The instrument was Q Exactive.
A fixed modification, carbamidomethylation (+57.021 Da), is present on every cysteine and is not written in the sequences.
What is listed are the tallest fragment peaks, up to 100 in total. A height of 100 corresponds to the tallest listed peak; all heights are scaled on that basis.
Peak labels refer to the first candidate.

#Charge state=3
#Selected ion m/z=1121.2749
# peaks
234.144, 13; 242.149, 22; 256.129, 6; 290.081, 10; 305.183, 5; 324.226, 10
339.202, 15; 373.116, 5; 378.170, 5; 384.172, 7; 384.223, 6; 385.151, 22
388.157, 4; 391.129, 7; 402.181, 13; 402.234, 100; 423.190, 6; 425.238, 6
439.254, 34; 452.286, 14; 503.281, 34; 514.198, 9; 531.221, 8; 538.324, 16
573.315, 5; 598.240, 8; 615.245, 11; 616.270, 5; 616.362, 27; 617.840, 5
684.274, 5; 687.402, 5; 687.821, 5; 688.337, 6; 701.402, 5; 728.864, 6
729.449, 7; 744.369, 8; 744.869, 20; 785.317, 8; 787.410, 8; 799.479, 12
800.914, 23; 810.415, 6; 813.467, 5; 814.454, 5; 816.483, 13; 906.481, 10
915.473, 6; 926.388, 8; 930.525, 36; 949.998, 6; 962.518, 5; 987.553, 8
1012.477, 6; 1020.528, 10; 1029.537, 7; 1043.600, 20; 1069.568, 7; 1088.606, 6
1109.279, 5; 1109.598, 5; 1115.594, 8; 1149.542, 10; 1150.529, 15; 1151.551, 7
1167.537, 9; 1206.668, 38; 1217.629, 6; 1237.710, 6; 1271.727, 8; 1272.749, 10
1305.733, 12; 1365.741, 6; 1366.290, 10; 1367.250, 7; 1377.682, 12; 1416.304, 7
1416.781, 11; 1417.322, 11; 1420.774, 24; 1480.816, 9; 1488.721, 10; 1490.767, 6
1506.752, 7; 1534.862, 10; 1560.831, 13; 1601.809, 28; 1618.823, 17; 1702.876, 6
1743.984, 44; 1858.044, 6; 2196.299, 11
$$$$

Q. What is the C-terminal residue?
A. Lysine, K.

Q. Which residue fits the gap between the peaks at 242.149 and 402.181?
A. The spacing of 160.032 matches cysteine (C) with carbamidomethylation, whose residue mass is 160.031.

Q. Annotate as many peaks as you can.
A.
402.234	y4
1743.984	y16
1206.668	y11
930.525	y9
503.281	y5
439.254	PLID internal
1601.809	b14-NH3
616.362	y6
1420.774	y13
800.914	b14-H2O²⁺
242.149	b2
385.151	b3-NH3
1043.600	y10
744.869	b13-NH3²⁺
1618.823	b14
538.324	PLIDV internal
339.202	PQL internal
1150.529	b10-NH3
452.286	PQLL internal
816.483	y8
1560.831	y28²⁺
234.144	y2
402.181	b3
1305.733	y12
615.245	b5-NH3
324.226	LLP internal
1020.528	b18-NH3²⁺
906.481	b16-NH3²⁺
1149.542	b10-H2O
1488.721	b13-NH3
290.081	CE internal
1480.816	b26²⁺
514.198	b4-NH3
1167.537	b10
531.221	b4
987.553	y27³⁺
1115.594	prec-NH3³⁺
744.369	b13-H2O²⁺
1271.727	y23²⁺
729.449	y7
1151.551	b10-NH3 isotope
1416.304	y26²⁺
391.129	CET internal
1069.568	b19-H2O²⁺
384.172	b3-H2O
384.223	y4-H2O
1012.477	b9-H2O
256.129	PAS internal
962.518	b17-H2O²⁺
573.315	PLHPQ internal
305.183	y3
373.116	CET-H2O internal
378.170	DVY internal
687.821	b12-H2O²⁺

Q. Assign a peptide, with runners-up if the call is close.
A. QLCETSTPLHPQLLPLIDVYINSILTPASK
Probability: 0.99
Runners-up: none